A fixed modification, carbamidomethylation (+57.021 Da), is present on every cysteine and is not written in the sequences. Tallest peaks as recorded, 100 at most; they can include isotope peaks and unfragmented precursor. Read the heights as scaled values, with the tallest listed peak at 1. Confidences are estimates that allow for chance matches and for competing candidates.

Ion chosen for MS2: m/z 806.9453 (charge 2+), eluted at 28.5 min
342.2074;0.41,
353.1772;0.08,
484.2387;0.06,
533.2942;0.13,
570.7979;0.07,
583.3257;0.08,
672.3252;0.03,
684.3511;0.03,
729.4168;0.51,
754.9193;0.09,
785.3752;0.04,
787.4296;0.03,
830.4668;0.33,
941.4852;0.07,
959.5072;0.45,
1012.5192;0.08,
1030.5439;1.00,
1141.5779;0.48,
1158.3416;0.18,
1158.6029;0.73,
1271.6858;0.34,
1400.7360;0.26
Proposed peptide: VIEIQAETPVSEAVK
Confidence in the match: 99%
Modified residues: none
Matched intensity: 87%
Precursor neutral mass: 1611.876 Da
Order taken from the database: V1-I2, P9-V10, S11-K15
What each peak is: [(1030.5439, "y10+"), (1158.6029, "y11+"), (729.4168, "y7+"), (1141.5779, "y11-NH3+"), (959.5072, "y9+"), (342.2074, "b3+"), (1271.6858, "y12+"), (830.4668, "y8+"), (1400.7360, "y13+"), (533.2942, "y5+"), (570.7979, "y11-H2O++"), (484.2387, "PVSEA internal")]

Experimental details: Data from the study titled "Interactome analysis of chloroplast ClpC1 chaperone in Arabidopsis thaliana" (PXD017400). The sample was obtained from Arabidopsis thaliana. In vivo substrate trapping of the chloroplast chaperone CLPC1 in Arabidopsis thaliana. Rosette leaf extracts from plants expressing STREPII-tagged CLPC1 wild type or a Walker B trap mutant were affinity purified and analysed by gel-slice LC-MS/MS to find enriched interactors. Sample conditions: material: rosette leaf, StrepTactin affinity eluate. enzyme=trypsin. Tandem mass spectra were obtained on Q Exactive.